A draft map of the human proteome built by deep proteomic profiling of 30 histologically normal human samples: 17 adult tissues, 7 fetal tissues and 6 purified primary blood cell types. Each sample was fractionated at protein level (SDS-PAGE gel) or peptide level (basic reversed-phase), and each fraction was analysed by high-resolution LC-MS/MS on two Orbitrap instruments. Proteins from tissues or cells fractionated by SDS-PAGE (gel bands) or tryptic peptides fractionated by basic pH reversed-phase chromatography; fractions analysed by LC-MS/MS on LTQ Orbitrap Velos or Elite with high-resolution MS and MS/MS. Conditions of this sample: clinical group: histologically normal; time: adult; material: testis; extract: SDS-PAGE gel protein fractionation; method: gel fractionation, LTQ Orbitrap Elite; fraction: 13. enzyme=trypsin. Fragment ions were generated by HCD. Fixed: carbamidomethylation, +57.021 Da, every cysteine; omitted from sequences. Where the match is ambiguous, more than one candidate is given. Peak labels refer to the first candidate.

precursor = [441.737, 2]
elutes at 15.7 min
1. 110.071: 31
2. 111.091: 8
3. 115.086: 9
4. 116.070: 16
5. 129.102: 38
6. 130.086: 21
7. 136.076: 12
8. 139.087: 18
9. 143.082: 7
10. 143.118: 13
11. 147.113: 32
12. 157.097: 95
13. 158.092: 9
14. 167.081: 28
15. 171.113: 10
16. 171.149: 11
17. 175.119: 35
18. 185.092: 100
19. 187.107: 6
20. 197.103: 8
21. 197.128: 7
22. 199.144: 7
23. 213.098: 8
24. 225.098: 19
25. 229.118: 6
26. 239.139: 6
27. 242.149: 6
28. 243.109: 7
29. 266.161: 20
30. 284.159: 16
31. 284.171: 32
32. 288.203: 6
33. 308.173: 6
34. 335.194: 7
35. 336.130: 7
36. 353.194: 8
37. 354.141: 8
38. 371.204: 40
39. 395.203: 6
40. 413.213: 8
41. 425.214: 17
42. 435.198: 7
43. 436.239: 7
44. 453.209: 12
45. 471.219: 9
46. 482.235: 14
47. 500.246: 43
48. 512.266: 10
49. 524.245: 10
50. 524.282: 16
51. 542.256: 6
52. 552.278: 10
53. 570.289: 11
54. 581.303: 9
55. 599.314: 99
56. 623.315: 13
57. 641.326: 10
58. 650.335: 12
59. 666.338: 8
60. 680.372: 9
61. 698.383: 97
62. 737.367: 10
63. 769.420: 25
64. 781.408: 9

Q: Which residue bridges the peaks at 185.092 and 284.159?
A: The spacing of 99.067 matches valine (V), whose residue mass is 99.068.

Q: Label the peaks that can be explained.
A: y1 = 147.113, y2 = 284.171, y3 = 371.204, y4 = 500.246, y6 = 698.383, y7 = 769.420, b2 = 185.092, b3 = 284.159, b5 = 512.266, y1-H2O = 129.102, y1-NH3 = 130.086, y2-H2O = 266.161, y3-H2O = 353.194, y4-H2O = 482.235, y6-H2O = 680.372, b2-H2O = 167.081, a2 = 157.097, internal AV-CO = 143.118, internal AV = 171.113, internal VV-CO = 171.149, internal SH-CO = 197.103, internal VV = 199.144, internal SH = 225.098, internal VE = 229.118, internal ESH-H2O = 336.130, internal ESH = 354.141, internal VESH = 453.209, immonium H = 110.071

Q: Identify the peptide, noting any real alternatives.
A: [+42.0106]-AAVVESHK
Assignment confidence: near certain
Alternatives: nothing close